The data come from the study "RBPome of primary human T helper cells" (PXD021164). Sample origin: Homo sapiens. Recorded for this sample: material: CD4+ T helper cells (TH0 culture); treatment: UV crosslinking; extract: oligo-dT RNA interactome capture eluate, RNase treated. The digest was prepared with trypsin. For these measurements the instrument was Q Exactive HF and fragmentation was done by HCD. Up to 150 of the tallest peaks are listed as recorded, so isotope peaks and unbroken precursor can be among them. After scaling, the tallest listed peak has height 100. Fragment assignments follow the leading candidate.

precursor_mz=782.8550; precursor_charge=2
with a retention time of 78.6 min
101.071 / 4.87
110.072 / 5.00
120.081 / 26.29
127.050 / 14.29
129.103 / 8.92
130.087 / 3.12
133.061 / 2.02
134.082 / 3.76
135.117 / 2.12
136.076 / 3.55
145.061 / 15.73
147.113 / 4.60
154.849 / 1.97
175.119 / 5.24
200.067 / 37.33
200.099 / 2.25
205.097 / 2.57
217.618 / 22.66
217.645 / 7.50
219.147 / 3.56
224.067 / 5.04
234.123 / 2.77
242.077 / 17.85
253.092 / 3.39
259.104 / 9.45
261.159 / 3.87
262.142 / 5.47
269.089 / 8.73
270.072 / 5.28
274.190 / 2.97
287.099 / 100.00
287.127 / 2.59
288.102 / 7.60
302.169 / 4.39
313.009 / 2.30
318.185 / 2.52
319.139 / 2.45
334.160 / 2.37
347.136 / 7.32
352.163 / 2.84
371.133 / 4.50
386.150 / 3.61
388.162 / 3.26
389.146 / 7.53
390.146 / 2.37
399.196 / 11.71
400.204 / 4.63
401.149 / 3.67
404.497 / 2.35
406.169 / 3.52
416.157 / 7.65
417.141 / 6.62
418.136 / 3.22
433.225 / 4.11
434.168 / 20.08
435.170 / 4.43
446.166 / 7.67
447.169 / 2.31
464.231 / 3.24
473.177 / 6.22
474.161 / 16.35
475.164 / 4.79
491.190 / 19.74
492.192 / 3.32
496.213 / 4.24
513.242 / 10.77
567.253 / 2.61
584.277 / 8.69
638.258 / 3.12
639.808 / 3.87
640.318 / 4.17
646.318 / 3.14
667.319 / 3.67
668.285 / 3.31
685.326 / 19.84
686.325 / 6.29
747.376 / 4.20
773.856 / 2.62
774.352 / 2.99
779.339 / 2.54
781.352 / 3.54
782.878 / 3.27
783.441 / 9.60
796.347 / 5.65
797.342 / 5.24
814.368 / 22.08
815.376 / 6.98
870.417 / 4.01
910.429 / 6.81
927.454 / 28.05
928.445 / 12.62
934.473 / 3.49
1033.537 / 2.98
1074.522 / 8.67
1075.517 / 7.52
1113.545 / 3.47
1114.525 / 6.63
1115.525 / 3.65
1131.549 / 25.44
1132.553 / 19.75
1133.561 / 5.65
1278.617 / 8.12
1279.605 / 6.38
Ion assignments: 147.113 -> y1, 262.142 -> y2, 399.196 -> y3, 513.242 -> y4, 584.277 -> y5, 685.326 -> y6, 814.368 -> y7, 927.454 -> y8, 464.231 -> y8^2, 1074.522 -> y9, 1131.549 -> y10, 1278.617 -> y11, 639.808 -> y11^2, 287.099 -> b2, 434.168 -> b3, 491.190 -> b4, 638.258 -> b5, 129.103 -> y1-H2O, 130.087 -> y1-NH3, 496.213 -> y4-NH3, 567.253 -> y5-NH3, 667.319 -> y6-H2O, 334.160 -> y6-H2O^2, 910.429 -> y8-NH3, 1114.525 -> y10-NH3, 269.089 -> b2-H2O, 270.072 -> b2-NH3, 416.157 -> b3-H2O, 417.141 -> b3-NH3, 473.177 -> b4-H2O, 474.161 -> b4-NH3, 145.061 -> a1, 259.104 -> a2, 406.169 -> a3, 773.856 -> parent-H2O^2, 205.097 -> FG internal, 253.092 -> HD internal, 261.159 -> FI internal, 319.139 -> NFG internal, 352.163 -> FGF internal, 110.072 -> immonium H, 120.081 -> immonium F, 288.102 -> b2+i, 400.204 -> y3+i, 435.170 -> b3+i, 475.164 -> b4-NH3+i, 492.192 -> b4+i, 686.325 -> y6+i, 774.352 -> parent-H2O^2+i, 815.376 -> y7+i, 1075.517 -> y9+i, 1115.525 -> y10-NH3+i, 1132.553 -> y10+i, 1133.561 -> y10+2i
Likeliest peptide: D(cam)NFGFIETANHDK (low, 45%); or (cam)-DNFGFIETANHDK (very low, 25%); or another sequence or form (very low, 30%)
Positional isomers that this scan does not fully resolve.
Observed mass: 1563.695 Da